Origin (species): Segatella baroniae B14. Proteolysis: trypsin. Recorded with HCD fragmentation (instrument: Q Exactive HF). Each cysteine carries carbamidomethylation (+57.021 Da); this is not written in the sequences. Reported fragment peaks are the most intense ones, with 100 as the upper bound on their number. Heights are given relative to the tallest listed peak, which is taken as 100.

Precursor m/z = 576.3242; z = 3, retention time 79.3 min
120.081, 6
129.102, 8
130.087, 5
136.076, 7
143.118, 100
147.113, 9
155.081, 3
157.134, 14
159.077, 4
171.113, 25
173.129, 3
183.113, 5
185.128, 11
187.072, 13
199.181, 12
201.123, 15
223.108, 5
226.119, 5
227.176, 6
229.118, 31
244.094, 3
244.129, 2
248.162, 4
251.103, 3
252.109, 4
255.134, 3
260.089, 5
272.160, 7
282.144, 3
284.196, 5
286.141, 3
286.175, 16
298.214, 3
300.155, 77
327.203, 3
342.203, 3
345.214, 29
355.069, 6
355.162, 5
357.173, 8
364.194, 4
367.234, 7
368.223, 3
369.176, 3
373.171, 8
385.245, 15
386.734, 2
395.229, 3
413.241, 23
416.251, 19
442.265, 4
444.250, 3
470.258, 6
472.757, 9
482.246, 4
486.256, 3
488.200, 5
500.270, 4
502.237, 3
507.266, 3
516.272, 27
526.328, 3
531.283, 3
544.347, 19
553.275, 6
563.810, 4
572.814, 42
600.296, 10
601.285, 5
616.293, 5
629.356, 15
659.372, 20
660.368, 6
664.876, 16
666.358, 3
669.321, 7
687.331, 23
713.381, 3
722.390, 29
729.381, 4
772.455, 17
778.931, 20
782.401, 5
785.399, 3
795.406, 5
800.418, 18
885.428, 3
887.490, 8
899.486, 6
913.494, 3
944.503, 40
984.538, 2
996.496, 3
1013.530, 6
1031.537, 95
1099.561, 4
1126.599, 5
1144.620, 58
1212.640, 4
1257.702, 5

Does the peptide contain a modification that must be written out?
No, there is none to report.

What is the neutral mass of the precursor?
Computed: 1725.951 Da. Method: (m/z − 1.00728) × 3.

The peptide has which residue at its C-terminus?
K, that is, lysine.

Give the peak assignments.
y1 = 147.113; y2 = 248.162; y3 = 345.214; y4 = 416.251; y5 = 544.347; y6 = 659.372; y7 = 772.455; y7^2 = 386.734; y8 = 887.490; y8^2 = 444.250; y9 = 944.503; y9^2 = 472.757; y10 = 1031.537; y10^2 = 516.272; y11 = 1144.620; y11^2 = 572.814; y12 = 1257.702; y12^2 = 629.356; y13^2 = 664.876; y14^2 = 722.390; y15^2 = 778.931; b2 = 171.113; b3 = 284.196; b5 = 470.258; y1-18 = 129.102; y1-17 = 130.087; y3-18 = 327.203; y10-18 = 1013.530; y10-18^2 = 507.266; y11-18^2 = 563.810; y14-18^2 = 713.381; a2 = 143.118; a5 = 442.265; internal AI-28 = 157.134; internal DA-28 = 159.077; internal LS-28 = 173.129; internal LS-18 = 183.113; internal AI = 185.128; internal DA = 187.072; internal II-28 = 199.181; internal LS = 201.123; internal II = 227.176; internal ID = 229.118; internal DK = 244.129; internal SGD = 260.089; internal GDI = 286.141; internal AIL = 298.214; internal IDA = 300.155; internal IID = 342.203; internal LSGD = 373.171; internal AILS = 385.245; internal IIDA = 413.241

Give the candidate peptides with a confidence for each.
GIIDAILSGDIDKAPTK
Certainty: 99%

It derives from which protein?
Phosphoenolpyruvate carboxykinase (ATP) (pckA, D8DZS4), residues 453 to 469.

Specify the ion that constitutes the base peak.
The m/z 143.118 peak is a2, meaning the first 2 residues (GI), charge 1+, minus CO.